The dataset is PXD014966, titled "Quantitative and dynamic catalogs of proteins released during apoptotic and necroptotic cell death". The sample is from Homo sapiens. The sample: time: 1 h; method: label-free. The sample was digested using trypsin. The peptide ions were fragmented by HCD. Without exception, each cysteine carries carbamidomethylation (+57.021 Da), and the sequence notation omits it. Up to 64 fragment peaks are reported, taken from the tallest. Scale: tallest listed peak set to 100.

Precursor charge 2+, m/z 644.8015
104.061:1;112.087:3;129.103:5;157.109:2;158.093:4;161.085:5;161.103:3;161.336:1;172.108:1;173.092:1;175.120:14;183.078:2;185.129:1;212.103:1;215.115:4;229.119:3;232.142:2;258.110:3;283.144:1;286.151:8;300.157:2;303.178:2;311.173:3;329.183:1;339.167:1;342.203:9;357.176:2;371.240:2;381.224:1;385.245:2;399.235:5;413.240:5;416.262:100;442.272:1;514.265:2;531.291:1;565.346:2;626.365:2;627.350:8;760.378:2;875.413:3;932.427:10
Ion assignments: 112.09 is imm. R-NH3, 157.11 is y1-H2O, 158.09 is y1-NH3, 173.09 is a2, 175.12 is y1, 183.08 is b2-H2O, 258.11 is b3, 329.18 is a4, 339.17 is b4-H2O, 357.18 is b4, 371.24 is y3, 442.27 is y4, 760.38 is y7, 875.41 is y8, 932.43 is y9
Proposed peptide: EAGVGN(+0.98)GTCAPVR
Assignment confidence: near certain, 99%
PTMs: deamidation on N6; Formula: C51H85N17O20S; Monoisotopic mass: 1287.5877 Da; Precursor mass error: +0.5 ppm; Share of listed intensity explained: 22%; Bonds covered: 7 of 12; Protein: m7GpppX diphosphatase (DCPS, Q96C86); Measured neutral mass: 1287.588 Da